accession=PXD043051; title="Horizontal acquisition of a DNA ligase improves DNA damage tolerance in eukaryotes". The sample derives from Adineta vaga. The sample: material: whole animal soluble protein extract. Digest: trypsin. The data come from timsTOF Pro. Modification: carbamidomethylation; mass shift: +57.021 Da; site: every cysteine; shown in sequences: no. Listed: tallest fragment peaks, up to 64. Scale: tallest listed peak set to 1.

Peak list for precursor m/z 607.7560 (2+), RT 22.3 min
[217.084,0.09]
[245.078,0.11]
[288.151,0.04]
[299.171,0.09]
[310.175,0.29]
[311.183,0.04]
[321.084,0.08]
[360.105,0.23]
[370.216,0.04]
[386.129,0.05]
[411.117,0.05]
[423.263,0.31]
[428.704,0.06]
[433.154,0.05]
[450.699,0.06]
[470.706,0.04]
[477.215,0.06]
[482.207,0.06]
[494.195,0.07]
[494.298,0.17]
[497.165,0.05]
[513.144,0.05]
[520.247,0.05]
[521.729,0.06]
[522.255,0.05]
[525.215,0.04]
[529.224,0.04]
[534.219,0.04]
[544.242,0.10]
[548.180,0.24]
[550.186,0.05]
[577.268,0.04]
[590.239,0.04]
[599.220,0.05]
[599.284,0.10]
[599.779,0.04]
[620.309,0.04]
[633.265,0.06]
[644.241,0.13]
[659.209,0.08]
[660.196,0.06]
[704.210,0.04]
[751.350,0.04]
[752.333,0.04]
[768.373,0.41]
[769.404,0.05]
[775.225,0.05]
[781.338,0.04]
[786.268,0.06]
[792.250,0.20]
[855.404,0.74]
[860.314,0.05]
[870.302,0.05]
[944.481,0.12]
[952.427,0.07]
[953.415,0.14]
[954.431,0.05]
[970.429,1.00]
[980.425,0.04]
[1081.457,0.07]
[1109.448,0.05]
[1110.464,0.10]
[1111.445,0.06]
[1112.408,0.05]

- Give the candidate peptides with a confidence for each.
  DEDSCNALYK
Confidence in the match: 99%

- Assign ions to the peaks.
  310.18 y2
423.26 y3
494.30 y4
768.37 y6
855.40 y7
970.43 y8
245.08 b2
360.11 b3
792.25 b7
751.35 y6-NH3
952.43 y8-H2O
953.42 y8-NH3
1081.46 y9-H2O
775.23 b7-NH3
217.08 a2
299.17 int(NAL)
433.15 int(SCNA)

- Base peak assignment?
  The peak at m/z 970.429 comes from y8, that is, the last 8 residues (DSCNALYK), charge 1+.

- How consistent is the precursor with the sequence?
  Calculated m/z 607.7533 implies an error of +4.4 ppm.

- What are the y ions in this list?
  y2, y3, y4, y6, y7 and y8.

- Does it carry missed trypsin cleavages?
  No missed cleavages.